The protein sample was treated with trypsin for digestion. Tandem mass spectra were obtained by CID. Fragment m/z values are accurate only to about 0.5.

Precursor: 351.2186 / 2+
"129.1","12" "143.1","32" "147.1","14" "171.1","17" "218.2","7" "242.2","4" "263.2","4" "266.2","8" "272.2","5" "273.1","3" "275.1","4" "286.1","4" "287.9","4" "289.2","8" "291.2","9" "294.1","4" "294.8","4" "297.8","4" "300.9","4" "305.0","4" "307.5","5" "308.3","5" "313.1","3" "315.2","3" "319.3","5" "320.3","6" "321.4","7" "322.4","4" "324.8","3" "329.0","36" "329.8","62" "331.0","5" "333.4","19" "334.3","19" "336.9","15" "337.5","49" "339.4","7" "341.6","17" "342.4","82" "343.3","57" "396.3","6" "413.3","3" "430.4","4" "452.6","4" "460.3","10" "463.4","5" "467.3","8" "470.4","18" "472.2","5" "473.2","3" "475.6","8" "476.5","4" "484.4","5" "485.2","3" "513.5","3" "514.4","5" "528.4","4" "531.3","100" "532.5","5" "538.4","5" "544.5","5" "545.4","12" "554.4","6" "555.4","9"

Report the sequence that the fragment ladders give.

Since the precursor at m/z 351.2186 has charge 2+, its neutral mass is 700.423 Da.

y series | from C-terminus | start H2O + H+ (19.018):
y1 147.1: +128.1 = K/Q
y2 218.2: +71.1 = A
y3 289.2: +71.0 = A
y 460.3: +171.1 = a gap that could be G + N
y 531.3: +71.0 = A
From: last y ion; to: whole peptide (MH+); difference: 170.1 = a gap that could be A + V, or G + L/I

b series, N-terminal residue first, counted from a proton (1.007):
b2 171.1: +170.1 = a gap that could be A + V, or G + L/I
b3 242.2: +71.1 = A
b 413.3: +171.1 = a gap that could be G + N
b 484.4: +71.1 = A
b 555.4: +71.0 = A
(MH+ - H2O) less the final b ion: 128.0 = K/Q

From these steps alone: [gap 170.1]A[gap 171.1]AA(K/Q).

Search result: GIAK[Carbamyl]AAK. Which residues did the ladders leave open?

Gap 170.1 -> GI (170.106)
Gap 171.1 -> K[Carbamyl] (171.101)
The whole peptide comes to 700.423 Da, against 700.423 measured.

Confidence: 90%
Explained peaks: 129.1 y1-H2O | 143.1 a2 | 147.1 y1 | 171.1 b2 | 218.2 y2 | 242.2 b3 | 289.2 y3 | 342.4 precursor-H2O 2+ | 396.3 b4-NH3 | 413.3 b4 | 460.3 y4 | 467.3 b5-NH3 | 484.4 b5 | 531.3 y5 | 532.5 y5 M+1 | 555.4 b6